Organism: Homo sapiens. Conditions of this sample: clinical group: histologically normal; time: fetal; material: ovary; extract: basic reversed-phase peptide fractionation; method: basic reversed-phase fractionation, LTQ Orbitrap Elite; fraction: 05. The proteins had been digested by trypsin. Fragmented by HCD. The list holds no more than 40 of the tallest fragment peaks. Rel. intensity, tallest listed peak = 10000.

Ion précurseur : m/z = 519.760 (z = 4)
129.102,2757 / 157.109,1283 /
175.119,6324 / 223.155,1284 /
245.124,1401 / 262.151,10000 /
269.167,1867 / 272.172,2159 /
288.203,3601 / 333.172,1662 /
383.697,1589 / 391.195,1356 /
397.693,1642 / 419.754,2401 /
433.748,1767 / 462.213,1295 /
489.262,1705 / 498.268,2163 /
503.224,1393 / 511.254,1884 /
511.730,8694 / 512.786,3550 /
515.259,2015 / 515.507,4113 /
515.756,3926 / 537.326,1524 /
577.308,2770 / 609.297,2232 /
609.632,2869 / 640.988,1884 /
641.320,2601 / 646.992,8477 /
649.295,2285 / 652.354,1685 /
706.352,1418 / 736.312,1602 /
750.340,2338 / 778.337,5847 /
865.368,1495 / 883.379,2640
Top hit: HLREEEEEGEKHRELR (0.99)
Explained intensity: 45%
Backbone bonds with an ion: 9 of 15
From protein: Coiled-coil domain-containing protein 12 (CCDC12, Q8WUD4)
Species: Homo sapiens
Measured neutral mass: 2075.011 Da
Ion assignments: 157.109 -> y1-H2O, 175.119 -> y1, 223.155 -> a2, 288.203 -> y2, 333.172 -> b5++, 397.693 -> b6++, 419.754 -> y6++, 462.213 -> b7++, 512.786 -> y8++, 515.259 -> parent-H2O++++, 515.507 -> parent-NH3++++, 515.756 -> parent-NH3++++ isotope, 577.308 -> y9++, 609.297 -> y14+++, 609.632 -> y14+++ isotope, 646.992 -> y15+++, 706.352 -> y11++